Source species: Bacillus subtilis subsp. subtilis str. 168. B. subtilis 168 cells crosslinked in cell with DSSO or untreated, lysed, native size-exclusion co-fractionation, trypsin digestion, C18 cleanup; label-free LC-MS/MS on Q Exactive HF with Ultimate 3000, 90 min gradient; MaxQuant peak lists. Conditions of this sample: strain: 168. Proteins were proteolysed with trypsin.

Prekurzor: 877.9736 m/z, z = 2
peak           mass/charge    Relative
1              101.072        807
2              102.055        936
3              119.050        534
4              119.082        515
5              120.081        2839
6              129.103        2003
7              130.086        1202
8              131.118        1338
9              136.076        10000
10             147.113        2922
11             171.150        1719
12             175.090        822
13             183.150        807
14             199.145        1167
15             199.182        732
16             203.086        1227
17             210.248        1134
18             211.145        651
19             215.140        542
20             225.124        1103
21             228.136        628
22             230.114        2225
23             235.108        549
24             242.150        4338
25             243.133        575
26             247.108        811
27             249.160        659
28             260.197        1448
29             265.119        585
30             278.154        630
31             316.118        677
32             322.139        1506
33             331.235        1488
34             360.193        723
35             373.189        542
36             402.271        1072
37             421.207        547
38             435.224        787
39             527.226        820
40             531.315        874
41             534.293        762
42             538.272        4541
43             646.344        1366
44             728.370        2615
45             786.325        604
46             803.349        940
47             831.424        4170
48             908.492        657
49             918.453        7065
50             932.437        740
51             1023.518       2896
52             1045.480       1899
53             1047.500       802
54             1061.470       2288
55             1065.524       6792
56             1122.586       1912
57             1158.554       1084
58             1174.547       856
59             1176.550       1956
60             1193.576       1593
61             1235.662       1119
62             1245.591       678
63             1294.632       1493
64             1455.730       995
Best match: VVTGYLVN[Deamidated]SGLLPYMK
Match probability: 0.99
Formula: C82H131N17O23S
Theoretical neutral mass: 1753.9324 Da
Error: +0.1 ppm
Intensity explained: 36%
Cleavages seen: 9 of 15
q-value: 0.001
Taxon: Bacillus subtilis
Fragment matches: 129.103 [y1-H2O]; 130.086 [y1-NH3]; 136.076 [Y immonium]; 147.113 [y1]; 171.150 [a2]; 199.145 [b2]; 278.154 [y2]; 322.139 [internal TGY]; 421.207 [internal VTGY]; 435.224 [internal TGYL]; 538.272 [y4]; 728.370 [y13++]; 908.492 [y8]; 1023.518 [y9]; 1122.586 [y10]; 1235.662 [y11]; 1455.730 [y13]